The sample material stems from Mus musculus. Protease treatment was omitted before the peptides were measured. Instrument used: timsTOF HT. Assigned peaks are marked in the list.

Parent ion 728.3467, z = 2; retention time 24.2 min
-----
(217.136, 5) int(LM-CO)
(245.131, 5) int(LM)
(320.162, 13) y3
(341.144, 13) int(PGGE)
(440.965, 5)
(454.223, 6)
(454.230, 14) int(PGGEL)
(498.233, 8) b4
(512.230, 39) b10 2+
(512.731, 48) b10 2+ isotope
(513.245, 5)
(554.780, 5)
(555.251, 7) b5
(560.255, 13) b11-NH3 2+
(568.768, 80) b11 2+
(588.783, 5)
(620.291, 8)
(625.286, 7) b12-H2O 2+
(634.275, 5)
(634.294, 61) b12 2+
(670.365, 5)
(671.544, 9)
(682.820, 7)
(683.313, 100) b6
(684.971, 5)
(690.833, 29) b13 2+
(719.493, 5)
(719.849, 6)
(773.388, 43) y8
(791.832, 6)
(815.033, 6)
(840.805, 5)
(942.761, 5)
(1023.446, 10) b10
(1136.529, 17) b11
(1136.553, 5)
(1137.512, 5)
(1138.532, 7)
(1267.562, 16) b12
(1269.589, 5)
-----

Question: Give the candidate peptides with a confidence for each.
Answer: RDPEGQPGGELMLG (confident)

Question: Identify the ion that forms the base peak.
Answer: m/z: 683.313 | Ion: b6 | Description: the first 6 residues (RDPEGQ), charge 1+